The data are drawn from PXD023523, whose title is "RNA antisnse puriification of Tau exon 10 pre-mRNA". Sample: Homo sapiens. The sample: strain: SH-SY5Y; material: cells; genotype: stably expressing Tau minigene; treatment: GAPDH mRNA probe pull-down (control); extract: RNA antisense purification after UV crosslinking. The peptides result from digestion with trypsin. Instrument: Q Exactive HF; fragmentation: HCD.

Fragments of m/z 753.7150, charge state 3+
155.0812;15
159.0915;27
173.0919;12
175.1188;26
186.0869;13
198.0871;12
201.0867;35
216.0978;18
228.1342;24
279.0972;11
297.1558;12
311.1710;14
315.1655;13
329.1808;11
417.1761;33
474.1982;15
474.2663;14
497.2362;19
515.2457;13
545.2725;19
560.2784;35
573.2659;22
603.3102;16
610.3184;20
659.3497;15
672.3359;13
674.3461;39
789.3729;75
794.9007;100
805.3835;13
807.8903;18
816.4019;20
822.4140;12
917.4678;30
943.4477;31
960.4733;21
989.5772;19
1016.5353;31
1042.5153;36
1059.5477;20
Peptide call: AEVNTIPGFDGVVK(+43.01)DAEEAVR (90%)
Modifications: carbamylation on K14
Formula: C97H155N27O35
Intensity explained: 62%
Backbone bonds with an ion: 10 of 20
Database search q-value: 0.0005
From protein: Propionyl-CoA carboxylase alpha chain, mitochondrial (PCCA, P05165)
Protein positions: 187-207
Species: Homo sapiens
Neutral mass: 2258.123 Da
Residues whose order the peaks leave open: A1-E2, V3-T5, P7-V12, E18-V20
Annotated peaks: 155.08 is int(PG), 173.09 is a2, 175.12 is y1, 198.09 is int(NT-18), 201.09 is b2, 216.10 is int(NT), 297.16 is int(VNT-18), 311.17 is int(NTI-18), 315.17 is int(VNT), 329.18 is int(NTI), 417.18 is int(PGFD), 474.20 is int(PGFDG), 474.27 is y4, 497.24 is b5-18, 515.25 is b5, 573.27 is int(PGFDGV), 603.31 is y5, 610.32 is b6-18, 674.35 is y6, 789.37 is y7, 807.89 is y15-17(2+), 816.40 is y15(2+), 943.45 is y8-17, 960.47 is y8, 1042.52 is y9-17, 1059.55 is y9